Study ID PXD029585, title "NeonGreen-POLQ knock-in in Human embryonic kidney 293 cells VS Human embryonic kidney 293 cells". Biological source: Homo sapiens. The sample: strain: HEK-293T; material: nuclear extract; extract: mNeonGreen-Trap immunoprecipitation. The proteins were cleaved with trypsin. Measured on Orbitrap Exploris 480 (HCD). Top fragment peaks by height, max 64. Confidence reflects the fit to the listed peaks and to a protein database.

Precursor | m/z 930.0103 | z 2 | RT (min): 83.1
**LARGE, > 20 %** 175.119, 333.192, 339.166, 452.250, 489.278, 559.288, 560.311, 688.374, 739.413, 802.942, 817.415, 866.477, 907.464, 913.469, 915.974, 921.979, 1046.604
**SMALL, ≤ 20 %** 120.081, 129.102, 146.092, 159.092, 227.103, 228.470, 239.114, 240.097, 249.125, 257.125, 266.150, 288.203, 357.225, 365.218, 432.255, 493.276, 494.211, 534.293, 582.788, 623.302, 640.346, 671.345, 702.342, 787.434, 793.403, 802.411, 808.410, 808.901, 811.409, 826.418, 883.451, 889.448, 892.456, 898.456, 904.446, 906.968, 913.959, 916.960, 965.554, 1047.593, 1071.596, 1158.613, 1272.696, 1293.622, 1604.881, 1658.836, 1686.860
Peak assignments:
175.12  y1
560.31  y6
688.37  y7
817.42  y8
904.45  y9
249.13  b2
357.23  y3-H2O
671.35  y7-NH3
120.08  imm. F
Best candidate: FTRQLIVPSEQGGALSR (prob. 90%)
Chemical formula: C81H135N25O25
Calculated mass: 1858.0061 Da
Protein's organism: Homo sapiens
Order not fixed by the main ion series: F1-T2, R3-P8, G12-S16